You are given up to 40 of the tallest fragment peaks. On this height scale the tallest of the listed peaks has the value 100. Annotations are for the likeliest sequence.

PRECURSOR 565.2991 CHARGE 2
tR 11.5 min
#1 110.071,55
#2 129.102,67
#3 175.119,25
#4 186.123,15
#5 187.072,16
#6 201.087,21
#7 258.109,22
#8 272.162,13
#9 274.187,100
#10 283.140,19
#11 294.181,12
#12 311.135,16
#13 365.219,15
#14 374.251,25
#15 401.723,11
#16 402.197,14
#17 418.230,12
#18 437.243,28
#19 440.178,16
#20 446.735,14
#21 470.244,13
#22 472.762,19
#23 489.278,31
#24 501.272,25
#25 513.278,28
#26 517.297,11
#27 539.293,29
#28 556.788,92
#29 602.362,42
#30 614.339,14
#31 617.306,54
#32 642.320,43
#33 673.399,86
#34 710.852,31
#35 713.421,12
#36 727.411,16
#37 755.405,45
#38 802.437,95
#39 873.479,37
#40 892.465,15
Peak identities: y1+ +R = 175.119, y3+ +KA = 374.251, y4+ +D = 489.278, y5+ +L = 602.362, y6+ +A = 673.399, b2+ +EG = 187.072, b3+ +A = 258.109, b4-H2O+ = 311.135, b5-NH3+ = 440.178, precursor-NH3++ = 556.788
Peptide: EGAAQALDKAR (90%)
Chemical formula: C46H80N16O17
Explained intensity: 30%
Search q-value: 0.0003
Protein: Uncharacterized protein (CXU22_06900, A0A2N8HEE7)
Measured neutral mass: 1128.584 Da
Looks chimeric with: RLNEEIHGKPMDVR (3+), giving y2+ = 274.187, b4+ = 513.278, y5+ = 617.306, b5+ = 642.320, b6+ = 755.405, b7+ = 892.465

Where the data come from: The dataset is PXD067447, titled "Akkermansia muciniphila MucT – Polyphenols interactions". The sample was prepared from Akkermansia muciniphila ATCC BAA-835. The peptides come from proteins digested with trypsin. Mass spectrometer Orbitrap Exploris 480, fragmentation HCD.